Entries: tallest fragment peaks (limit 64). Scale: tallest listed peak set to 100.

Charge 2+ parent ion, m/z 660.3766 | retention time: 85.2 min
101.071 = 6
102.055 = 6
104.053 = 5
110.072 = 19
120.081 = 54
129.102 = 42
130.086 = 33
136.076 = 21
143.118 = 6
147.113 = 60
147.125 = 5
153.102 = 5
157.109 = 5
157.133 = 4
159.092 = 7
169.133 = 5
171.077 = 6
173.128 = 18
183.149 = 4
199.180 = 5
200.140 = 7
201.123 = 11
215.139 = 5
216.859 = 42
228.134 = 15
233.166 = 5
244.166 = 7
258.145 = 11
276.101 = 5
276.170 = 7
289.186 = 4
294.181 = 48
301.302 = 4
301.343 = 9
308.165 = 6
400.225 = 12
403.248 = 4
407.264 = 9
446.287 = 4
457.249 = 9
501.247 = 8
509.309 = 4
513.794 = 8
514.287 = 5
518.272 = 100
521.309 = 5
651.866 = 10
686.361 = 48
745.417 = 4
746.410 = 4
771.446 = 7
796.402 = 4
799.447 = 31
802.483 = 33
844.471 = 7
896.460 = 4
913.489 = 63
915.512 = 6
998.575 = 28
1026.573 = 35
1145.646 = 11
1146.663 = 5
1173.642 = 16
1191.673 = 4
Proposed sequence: RVFDPALNLFK
Conf.: 99%
Mods: none | Elemental formula: C63H98N16O15 | Theoretical neutral mass: 1318.7398 Da | Precursor mass error: -0.8 ppm | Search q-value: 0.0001 | Organism: Mus musculus | Residues the ladder does not order: R1-F3
Peak identities: 120.081 [imm(F)], 129.102 [y1-H2O], 130.086 [y1-NH3], 147.113 [y1], 200.140 [int LN-CO], 228.134 [int LN], 276.170 [y2-H2O], 294.181 [y2], 308.165 [b5(2+)], 400.225 [b7(2+)], 403.248 [b3], 407.264 [y3], 457.249 [b8(2+)], 501.247 [b4-NH3], 509.309 [int PALNL], 513.794 [b9(2+)], 518.272 [b4], 521.309 [y4], 651.866 [parent-NH3(2+)], 686.361 [b6], 771.446 [a7], 799.447 [b7], 802.483 [y7], 896.460 [b8-NH3], 913.489 [b8], 998.575 [a9], 1026.573 [b9], 1145.646 [y10-H2O], 1173.642 [b10]

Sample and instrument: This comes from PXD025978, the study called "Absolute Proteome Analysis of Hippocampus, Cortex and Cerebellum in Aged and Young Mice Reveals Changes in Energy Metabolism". Taxonomy: Mus musculus. Recorded for this sample: strain: C57BL/10J; extract: SDS lysate, MED FASP LysC and trypsin digest. Cleavage enzyme: trypsin. These are HCD spectra acquired on Q Exactive HF.